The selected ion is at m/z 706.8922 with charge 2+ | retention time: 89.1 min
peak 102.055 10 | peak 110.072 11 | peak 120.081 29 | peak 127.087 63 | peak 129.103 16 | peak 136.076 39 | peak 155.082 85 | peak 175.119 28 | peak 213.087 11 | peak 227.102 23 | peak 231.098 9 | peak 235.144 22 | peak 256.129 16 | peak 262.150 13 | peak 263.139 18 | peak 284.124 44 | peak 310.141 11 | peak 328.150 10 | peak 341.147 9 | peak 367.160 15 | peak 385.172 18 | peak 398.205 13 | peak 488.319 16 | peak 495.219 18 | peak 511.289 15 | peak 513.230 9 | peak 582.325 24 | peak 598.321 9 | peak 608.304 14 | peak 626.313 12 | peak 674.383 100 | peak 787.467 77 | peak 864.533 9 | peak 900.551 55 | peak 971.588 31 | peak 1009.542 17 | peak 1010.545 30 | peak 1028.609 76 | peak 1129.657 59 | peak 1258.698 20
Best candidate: GPETGALIGELLSR 99%
Monoisotopic mass: 1411.7671 Da
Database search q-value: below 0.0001
Source protein: Bifunctional NAD(P)H-hydrate repair enzyme (nnrD, Q1D4A1)
Organism: Myxococcus xanthus
Observed mass: 1411.770 Da
Fragment annotation:
y1: 175.12
y2: 262.15
y4: 488.32
y6: 674.38
y7: 787.47
y8: 900.55
y9: 971.59
y10: 1028.61
y11: 1129.66
y12: 1258.70
b2: 155.08
b3: 284.12
b4: 385.17
b6: 513.23
b7: 626.31
b4-H2O: 367.16
b6-H2O: 495.22
b7-H2O: 608.30
a2: 127.09
a3: 256.13
a7: 598.32
internal ET-H2O: 213.09
internal PE: 227.10
internal ET: 231.10
internal PET-H2O: 310.14
internal PET: 328.15
Imm-E: 102.06

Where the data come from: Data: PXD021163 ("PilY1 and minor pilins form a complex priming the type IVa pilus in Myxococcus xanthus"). The origin of the sample is Myxococcus xanthus DK 1622. Cells lysed in 2% SLS at 95 °C, reduced (TCEP), alkylated (iodoacetamide), acetone precipitated, trypsin digested, C18 desalted; nanoLC C18 120 min gradient on Q Exactive Plus, data-dependent MS/MS, label-free quantification (iBAQ). Digestion of the proteins employed trypsin.